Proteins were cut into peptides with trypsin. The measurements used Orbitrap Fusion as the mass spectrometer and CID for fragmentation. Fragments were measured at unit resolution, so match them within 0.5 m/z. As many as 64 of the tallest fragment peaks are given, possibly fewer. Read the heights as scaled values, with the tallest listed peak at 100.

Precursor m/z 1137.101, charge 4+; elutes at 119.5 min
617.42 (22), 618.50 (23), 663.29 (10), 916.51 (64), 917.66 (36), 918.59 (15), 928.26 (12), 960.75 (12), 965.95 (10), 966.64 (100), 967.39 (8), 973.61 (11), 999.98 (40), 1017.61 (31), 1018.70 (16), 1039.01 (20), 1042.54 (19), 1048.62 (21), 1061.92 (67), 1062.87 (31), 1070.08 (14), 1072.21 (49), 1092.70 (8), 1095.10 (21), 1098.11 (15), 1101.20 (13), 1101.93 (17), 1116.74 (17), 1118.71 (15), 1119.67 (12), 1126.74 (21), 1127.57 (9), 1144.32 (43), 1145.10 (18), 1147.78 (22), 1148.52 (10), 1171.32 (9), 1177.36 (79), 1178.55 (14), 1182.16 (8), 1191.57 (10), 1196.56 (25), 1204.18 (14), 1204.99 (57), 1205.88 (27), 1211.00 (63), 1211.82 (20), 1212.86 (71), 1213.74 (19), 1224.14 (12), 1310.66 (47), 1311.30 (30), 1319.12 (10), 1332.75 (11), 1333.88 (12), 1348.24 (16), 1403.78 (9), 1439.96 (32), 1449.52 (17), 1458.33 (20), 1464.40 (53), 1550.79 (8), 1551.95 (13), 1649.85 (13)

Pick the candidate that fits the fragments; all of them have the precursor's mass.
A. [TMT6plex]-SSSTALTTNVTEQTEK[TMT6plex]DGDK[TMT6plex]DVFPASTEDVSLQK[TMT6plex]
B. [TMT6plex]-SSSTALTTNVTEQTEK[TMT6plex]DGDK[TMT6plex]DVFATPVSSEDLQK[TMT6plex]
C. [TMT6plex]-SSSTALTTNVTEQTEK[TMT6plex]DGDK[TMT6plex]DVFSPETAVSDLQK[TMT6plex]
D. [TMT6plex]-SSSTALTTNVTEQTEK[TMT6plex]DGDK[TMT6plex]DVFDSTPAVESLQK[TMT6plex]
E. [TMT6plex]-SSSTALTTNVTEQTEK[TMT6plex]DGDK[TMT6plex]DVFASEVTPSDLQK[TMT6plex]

E; [TMT6plex]-SSSTALTTNVTEQTEK[TMT6plex]DGDK[TMT6plex]DVFASEVTPSDLQK[TMT6plex]. Per candidate, the matched b and y ions number 25 for A, 25 for B, 23 for C, 22 for D and 31 for E.

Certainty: 99%
Identified fragments: {"y(3)": 617.42, "b(5)": 663.29, "y(6)": 916.51, "y(6) isotope": 917.66, "y(21)³⁺": 999.98, "y(7)": 1017.61, "y(7) isotope": 1018.70, "y(15)²⁺": 1061.92, "b(24)³⁺": 1072.21, "b(9)": 1092.70, "b(25)³⁺": 1101.20, "y(8)": 1116.74, "b(17)²⁺": 1126.74, "b(26)³⁺": 1144.32, "y(17)²⁺": 1147.78, "b(27)³⁺": 1177.36, "b(10)": 1191.57, "y(18)²⁺": 1204.99, "b(28)³⁺": 1211.00, "b(19)²⁺": 1212.86, "b(31)³⁺": 1310.66, "y(10)": 1332.75, "b(32)³⁺": 1348.24, "y(11)": 1403.78, "y(12)": 1550.79, "y(13)": 1649.85}